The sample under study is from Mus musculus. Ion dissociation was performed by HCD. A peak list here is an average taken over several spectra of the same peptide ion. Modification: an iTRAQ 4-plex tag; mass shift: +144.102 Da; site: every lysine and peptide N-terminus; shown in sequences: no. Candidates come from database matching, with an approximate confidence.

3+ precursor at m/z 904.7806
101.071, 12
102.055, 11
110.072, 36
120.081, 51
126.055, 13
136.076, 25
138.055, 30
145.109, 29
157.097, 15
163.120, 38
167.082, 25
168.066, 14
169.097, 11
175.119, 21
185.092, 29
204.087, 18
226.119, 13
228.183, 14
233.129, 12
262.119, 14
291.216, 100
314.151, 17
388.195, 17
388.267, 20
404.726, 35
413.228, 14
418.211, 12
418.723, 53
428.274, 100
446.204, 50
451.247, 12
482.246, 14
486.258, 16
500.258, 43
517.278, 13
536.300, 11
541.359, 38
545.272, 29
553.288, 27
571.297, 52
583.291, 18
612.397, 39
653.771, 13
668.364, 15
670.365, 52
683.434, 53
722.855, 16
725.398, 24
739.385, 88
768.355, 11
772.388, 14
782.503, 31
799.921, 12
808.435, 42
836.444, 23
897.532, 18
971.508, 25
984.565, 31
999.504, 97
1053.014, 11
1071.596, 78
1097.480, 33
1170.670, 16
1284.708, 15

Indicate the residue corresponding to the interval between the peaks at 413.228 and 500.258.
The peaks are 87.030 apart, matching serine (S) with residue mass 87.032.

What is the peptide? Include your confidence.
GGPGSAVS(+79.97)PYPSFNVSSDVAALHK
P(correct): 0.99

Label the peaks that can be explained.
291.22 y1; 428.27 y2; 541.36 y3; 612.40 y4; 683.43 y5; 782.50 y6; 897.53 y7; 984.57 y8; 1071.60 y9; 536.30 y9++; 1170.67 y10; 1284.71 y11; 808.44 y14++; 413.23 b4; 500.26 b5; 571.30 b6; 670.37 b7; 1097.48 b10; 799.92 y14-NH3++; 482.25 b5-H2O; 553.29 b6-H2O; 739.39 b8-H3PO4; 836.44 b9-H3PO4; 999.50 b10-H3PO4; 157.10 internal PS-CO; 167.08 internal PS-H2O; 185.09 internal PS; 262.12 internal FN; 446.20 internal PSFN; 545.27 internal PSFNV; 110.07 imm H; 120.08 imm F; 136.08 imm Y; 145.11 intact tag

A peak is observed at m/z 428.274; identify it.
At m/z 428.274: y2, corresponding to the last 2 residues (HK), charge 1+.

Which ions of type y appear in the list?
y1, y2, y3, y4, y5, y6, y7, y8, y9, y10, y11 and y14.